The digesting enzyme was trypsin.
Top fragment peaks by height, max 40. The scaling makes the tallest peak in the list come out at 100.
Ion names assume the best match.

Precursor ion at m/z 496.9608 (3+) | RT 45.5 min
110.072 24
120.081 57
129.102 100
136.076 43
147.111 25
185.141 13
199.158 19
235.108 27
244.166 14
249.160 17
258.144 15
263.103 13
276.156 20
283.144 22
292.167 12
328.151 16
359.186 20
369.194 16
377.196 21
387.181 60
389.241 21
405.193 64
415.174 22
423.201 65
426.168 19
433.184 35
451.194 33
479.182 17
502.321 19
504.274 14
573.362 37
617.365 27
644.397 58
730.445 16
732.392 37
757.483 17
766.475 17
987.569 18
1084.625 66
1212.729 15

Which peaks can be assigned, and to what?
{"y1-H2O": 129.102, "Y immonium": 136.076, "y1": 147.111, "a2": 249.160, "y2-H2O": 258.144, "y2": 276.156, "int PTE": 328.151, "y3": 389.241, "y4": 502.321, "y5": 573.362, "y6": 644.397, "b6": 732.392, "y7": 757.483, "y10": 1084.625, "y11": 1212.729}

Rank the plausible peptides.
IYKPTEIAALLEK - 99%

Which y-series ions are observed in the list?
y1, y2, y3, y4, y5, y6, y7, y10 and y11.

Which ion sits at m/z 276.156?
The signal at m/z 276.156 is annotated y2: the last 2 residues (EK), charge 1+.

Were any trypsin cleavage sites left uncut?
There are none.

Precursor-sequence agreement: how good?
From the calculated m/z, 496.9606, an error of +0.4 ppm follows.